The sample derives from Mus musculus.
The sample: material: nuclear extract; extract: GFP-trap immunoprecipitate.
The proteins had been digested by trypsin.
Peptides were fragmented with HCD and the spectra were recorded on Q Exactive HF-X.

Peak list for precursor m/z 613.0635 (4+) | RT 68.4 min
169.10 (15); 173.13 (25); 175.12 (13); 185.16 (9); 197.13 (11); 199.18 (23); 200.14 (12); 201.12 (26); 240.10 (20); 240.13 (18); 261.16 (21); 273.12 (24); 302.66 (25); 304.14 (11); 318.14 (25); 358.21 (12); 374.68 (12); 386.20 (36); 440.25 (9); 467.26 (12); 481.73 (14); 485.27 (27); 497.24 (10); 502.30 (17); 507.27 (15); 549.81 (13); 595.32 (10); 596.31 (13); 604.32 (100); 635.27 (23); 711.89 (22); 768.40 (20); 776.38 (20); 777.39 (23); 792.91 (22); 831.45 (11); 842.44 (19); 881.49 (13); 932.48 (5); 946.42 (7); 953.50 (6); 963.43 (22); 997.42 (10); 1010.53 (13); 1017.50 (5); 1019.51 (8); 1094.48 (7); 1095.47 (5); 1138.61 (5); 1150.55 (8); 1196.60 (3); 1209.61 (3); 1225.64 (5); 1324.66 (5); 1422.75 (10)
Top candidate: QQQMHIVDMLSKEIHELQNK
Est. probability: 90%
Also possible: nothing close
PTMs: none
Molecular formula: C104H173N31O33S2
Cleavages seen: 7 of 19
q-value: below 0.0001
Source protein: Afadin (Afdn, Q9QZQ1)
Observed mass: 2448.225 Da
Stretches of unproven order: Q1-I6, D8-K12, H15-E16, L17-Q18, N19-K20
Peaks accounted for: 261.16 = y2, 502.30 = y4, 768.40 = y6, 881.49 = y7, 1010.53 = y8, 792.91 = y13++, 842.44 = y14++, 485.27 = y4-NH3, 604.32 = y10-H2O++, 240.10 = b2-NH3, 635.27 = b5-H2O, 318.14 = b5-H2O++, 374.68 = b6-H2O++, 963.43 = b8-NH3, 481.73 = b8-H2O++, 1094.48 = b9-NH3, 776.38 = b13-NH3++, 173.13 = internal LS-CO, 201.12 = internal LS